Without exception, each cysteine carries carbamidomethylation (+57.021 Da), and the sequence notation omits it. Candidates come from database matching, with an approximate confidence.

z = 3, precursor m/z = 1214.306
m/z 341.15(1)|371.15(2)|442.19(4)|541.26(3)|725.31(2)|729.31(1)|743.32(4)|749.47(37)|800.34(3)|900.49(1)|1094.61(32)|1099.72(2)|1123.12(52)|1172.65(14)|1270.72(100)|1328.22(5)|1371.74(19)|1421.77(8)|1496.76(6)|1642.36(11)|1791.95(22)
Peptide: (ac)-ASSAPSDAAVSDPVVGPPPVLCIFPFRDPALPVPR
How sure: highly likely
Formula: C166H258N42O48S | Explained intensity: 83% | Bonds covered: 9 of 34 | Species: Toxoplasma gondii | Measured neutral mass: 3639.896 Da | Residues whose order the peaks leave open: A1-A8, P13-V14, P17-D28, P29-R35
Assignments: 341.15 -> b(4)-H2O; 371.15 -> int. APSD; 442.19 -> int. PSDAA; 541.26 -> int. PSDAAV; 729.31 -> b(8); 749.47 -> y(7); 800.34 -> b(9); 1094.61 -> y(19)²⁺; 1123.12 -> y(20)²⁺; 1172.65 -> y(21)²⁺; 1270.72 -> y(23)²⁺; 1328.22 -> y(24)²⁺; 1371.74 -> y(25)²⁺

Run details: The study covers Homo sapiens and Toxoplasma gondii RH. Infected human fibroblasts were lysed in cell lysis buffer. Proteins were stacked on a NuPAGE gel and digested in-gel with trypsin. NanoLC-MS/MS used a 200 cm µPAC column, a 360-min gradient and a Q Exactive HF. enzyme=trypsin. Instrument | Q Exactive HF.